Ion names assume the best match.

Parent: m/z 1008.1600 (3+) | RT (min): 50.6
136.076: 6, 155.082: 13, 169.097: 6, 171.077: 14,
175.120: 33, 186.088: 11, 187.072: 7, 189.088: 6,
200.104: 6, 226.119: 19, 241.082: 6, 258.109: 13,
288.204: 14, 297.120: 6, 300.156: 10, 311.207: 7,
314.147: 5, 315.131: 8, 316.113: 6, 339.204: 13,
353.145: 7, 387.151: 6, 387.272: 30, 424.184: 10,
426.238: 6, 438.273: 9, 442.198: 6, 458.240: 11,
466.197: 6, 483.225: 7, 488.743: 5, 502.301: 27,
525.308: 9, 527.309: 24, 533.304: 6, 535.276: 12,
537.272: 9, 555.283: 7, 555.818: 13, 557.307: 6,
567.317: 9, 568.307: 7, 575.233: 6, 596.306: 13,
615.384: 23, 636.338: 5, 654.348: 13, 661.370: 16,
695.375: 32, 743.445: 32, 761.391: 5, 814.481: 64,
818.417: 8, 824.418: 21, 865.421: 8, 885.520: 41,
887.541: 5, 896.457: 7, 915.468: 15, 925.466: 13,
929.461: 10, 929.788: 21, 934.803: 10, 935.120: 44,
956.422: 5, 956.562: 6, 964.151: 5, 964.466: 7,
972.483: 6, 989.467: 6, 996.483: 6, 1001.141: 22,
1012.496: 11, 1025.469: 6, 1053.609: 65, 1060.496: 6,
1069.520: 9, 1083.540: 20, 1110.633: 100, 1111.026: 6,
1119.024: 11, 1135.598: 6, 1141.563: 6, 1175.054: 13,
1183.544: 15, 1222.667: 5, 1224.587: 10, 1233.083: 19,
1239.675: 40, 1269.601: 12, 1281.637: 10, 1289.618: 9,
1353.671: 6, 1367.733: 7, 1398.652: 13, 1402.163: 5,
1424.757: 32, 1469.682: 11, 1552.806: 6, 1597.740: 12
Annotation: int(PG) = 155.082, int(PA) = 169.097, int(TS-H2O) = 171.077, y1+ = 175.120, int(QG) = 186.088, int(GE) = 187.072, int(TS) = 189.088, int(AQ) = 200.104, int(PGA) = 226.119, b2-H2O+ = 241.082, int(QE) = 258.109, y2+ = 288.204, int(GQE-H2O) = 297.120, int(QGQ) = 314.147, int(GQE) = 315.131, int(GEE) = 316.113, int(PGAL) = 339.204, int(AGEE) = 387.151, y3+ = 387.272, int(PGALV) = 438.273, b5-H2O+ = 466.197, y4+ = 502.301, y10++ = 527.309, y11++ = 555.818, int(PGALVE) = 567.317, y5+ = 615.384, y6+ = 743.445, y7+ = 814.481, y8+ = 885.520, y9+ = 956.562, y10+ = 1053.609, y11+ = 1110.633, y12+ = 1239.675, y13+ = 1367.733, y14+ = 1424.757, y15+ = 1552.806
Candidate: [Acetyl]-ESPGALVETSAGEEAQGQEGPAAAQLDVLR (prob. 0.99)
Formula: C126H204N36O50; Precursor mass error: +1.8 ppm; Cleavages seen: 15 of 29; Species: Homo sapiens; Precursor neutral mass: 3021.458 Da; Residues the ladder does not order: E1-A15

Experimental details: Biological source: Homo sapiens. The sample was digested using trypsin. The data were collected using HCD fragmentation.